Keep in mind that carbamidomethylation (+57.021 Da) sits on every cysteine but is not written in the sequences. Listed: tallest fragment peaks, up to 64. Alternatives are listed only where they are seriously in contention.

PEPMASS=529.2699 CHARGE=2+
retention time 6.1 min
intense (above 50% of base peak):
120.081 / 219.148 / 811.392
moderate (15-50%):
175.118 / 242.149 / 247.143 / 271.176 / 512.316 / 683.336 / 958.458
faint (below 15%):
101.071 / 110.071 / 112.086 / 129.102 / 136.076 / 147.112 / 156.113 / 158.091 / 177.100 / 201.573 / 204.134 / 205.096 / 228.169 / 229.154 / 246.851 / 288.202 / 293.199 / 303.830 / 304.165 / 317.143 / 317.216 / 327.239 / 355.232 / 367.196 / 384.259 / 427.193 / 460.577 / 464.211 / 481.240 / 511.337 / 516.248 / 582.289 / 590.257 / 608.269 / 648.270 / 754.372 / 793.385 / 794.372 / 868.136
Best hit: VFGATTNYGK, 99%
PTMs: none | Chemical formula: C48H72N12O15 | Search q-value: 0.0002 | Neutral mass: 1056.525 Da
Marked peaks: {"120.08": "imm. F", "129.10": "y1-H2O", "136.08": "imm. Y", "147.11": "y1", "177.10": "FG-CO internal", "204.13": "y2", "205.10": "FG internal", "219.15": "a2", "247.14": "b2", "304.17": "b3", "317.14": "TTN internal", "367.20": "y3", "464.21": "y4-NH3", "481.24": "y4", "582.29": "y5", "683.34": "y6", "754.37": "y7", "793.39": "y8-H2O", "794.37": "y8-NH3", "811.39": "y8", "958.46": "y9"}

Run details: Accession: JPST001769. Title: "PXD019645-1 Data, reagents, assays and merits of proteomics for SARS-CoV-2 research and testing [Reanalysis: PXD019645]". The sample was digested using trypsin. Instrument: Orbitrap Fusion Lumos.